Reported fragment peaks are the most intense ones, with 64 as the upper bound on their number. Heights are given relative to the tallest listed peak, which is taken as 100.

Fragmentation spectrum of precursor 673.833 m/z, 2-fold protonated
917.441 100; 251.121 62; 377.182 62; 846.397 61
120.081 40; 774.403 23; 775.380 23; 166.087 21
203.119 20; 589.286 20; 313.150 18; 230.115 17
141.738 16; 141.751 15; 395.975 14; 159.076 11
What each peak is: 159.076 is b2+; 230.115 is b3+; 313.150 is b4-H2O+; 589.286 is y6+; 846.397 is y8+; 917.441 is y9+
Possible peptides: {"SAATVAAWGGWGGR": "90%"}
Formula: C60H87N19O17
Calculated monoisotopic mass: 1345.6527 Da
Cleavages seen: 5 of 13
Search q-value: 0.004
Protein: Short transient receptor potential channel 4-associated protein (TRPC4AP, Q8TEL6)
Residues: 18-31
Order not shown by the fragments: S1-A2, T4-V5, A7-W8, G9-R14

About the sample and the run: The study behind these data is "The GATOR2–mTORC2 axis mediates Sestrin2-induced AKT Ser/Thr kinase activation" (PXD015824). Sample: Homo sapiens. Sample conditions: strain: HepG2; material: cell lysate; extract: anti-Flag pull-down; time: 24 h after adenovirus. The enzyme used for digestion was trypsin. Setup: Orbitrap Fusion, HCD.